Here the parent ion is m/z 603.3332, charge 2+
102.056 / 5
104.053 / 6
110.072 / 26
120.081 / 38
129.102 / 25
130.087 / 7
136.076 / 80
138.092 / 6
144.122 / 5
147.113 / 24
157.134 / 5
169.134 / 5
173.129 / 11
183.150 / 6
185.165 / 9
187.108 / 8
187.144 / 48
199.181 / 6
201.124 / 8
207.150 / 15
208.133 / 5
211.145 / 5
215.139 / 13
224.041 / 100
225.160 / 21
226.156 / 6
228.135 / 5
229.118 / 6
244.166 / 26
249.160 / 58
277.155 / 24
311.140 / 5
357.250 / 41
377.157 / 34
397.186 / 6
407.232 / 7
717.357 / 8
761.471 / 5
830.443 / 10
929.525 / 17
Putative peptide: YIVLYFYPK (0.99)
Modified residues: none
Chemical formula: C64H88N10O13
Precursor mass error: -1.1 ppm
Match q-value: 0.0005
Precursor neutral mass: 1204.652 Da
Order not fixed by the main ion series: Y1-I2, Y5-F6
Peak annotations: y1 (147.113), y2 (244.166), y3 (407.232), y5 (717.357), y6 (830.443), y7 (929.525), b2 (277.155), y1-18 (129.102), y1-17 (130.087), y2-18 (226.156), a2 (249.160), internal YF (311.140), imm. F (120.081), imm. Y (136.076)

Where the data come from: Sample organism: Bacillus subtilis subsp. subtilis str. 168. Conditions of this sample: strain: 168. Proteins were subjected to digestion with trypsin. Run on Q Exactive.